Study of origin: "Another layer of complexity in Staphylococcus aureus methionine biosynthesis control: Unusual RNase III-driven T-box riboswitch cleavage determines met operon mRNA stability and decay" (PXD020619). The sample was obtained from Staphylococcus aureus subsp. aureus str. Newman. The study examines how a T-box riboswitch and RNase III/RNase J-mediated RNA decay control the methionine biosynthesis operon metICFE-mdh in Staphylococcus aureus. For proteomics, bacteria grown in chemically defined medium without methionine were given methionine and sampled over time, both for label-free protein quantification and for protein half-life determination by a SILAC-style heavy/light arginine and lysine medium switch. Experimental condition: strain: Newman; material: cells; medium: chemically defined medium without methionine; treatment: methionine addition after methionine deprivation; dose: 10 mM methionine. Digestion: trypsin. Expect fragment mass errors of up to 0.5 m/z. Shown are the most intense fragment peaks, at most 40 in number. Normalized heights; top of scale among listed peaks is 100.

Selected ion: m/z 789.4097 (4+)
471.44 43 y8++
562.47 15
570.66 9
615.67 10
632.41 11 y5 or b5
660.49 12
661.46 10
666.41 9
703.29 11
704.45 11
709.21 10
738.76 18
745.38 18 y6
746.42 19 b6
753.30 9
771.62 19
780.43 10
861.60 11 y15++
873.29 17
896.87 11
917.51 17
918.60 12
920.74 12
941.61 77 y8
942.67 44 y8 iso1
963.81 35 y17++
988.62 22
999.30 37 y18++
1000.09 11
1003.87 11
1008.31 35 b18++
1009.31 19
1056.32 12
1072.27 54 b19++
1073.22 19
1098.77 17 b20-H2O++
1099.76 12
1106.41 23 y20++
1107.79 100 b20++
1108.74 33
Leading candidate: KQFNNNPTTIAGFHLDTDQAPVLDELKK
Estimated probability: 99%
PTMs: none
Formula: C140H220N38O45
Theoretical neutral mass: 3153.6095 Da
Intensity explained: 59%
Order not shown by the fragments: K1-N6, P7-T8, T9-I10, G12-F13, H14-D18, P21-V22, L23-K28